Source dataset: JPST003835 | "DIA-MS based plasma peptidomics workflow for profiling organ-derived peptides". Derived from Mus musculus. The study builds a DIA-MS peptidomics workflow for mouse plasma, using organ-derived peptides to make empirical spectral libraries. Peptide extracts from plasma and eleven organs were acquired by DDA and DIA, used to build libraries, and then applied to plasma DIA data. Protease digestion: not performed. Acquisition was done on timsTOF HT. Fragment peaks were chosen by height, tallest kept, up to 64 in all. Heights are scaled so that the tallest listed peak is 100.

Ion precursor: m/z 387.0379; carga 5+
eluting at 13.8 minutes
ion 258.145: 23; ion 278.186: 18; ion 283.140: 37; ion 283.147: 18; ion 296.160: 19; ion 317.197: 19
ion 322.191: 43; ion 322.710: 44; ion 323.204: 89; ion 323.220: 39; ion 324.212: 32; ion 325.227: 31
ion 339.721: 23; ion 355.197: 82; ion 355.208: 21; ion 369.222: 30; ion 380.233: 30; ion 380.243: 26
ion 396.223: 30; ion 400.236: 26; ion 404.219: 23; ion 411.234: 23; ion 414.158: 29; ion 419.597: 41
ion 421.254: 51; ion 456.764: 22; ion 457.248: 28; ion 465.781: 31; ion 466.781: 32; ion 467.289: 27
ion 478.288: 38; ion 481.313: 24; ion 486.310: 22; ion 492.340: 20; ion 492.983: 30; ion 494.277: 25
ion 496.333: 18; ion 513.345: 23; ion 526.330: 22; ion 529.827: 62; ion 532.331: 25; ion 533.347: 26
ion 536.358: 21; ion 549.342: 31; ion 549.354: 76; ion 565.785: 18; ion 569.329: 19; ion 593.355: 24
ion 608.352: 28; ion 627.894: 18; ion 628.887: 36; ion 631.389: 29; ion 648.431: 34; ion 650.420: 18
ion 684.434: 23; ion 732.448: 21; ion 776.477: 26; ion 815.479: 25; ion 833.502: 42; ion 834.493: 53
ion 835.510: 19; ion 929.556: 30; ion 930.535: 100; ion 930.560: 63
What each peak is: 258.145 = b2, 283.140 = PGQ internal, 322.191 = y2, 325.227 = KPV internal, 355.197 = b3, 380.233 = y6-NH3++, 411.234 = KPGQ internal, 421.254 = y3, 465.781 = y8++, 526.330 = y14+++, 529.827 = y9++, 532.331 = y4-NH3, 549.354 = y4, 627.894 = y11++, 631.389 = y5-NH3, 648.431 = y5, 776.477 = y6, 833.502 = y7, 930.560 = y8
Suggested sequence: [Acetyl]-SKPPPKPVKPGQVKVFR (0.99)
Theoretical neutral mass: 1930.1516 Da; Explained intensity: 36%; Cleavages seen: 11 of 16; Protein match: Osteoclast-stimulating factor 1 (Ostf1, Q62422); Species: Mus musculus; Measured neutral mass: 1930.153 Da; Order not shown by the fragments: S1-K2, P4-K6, P7-V8, F16-R17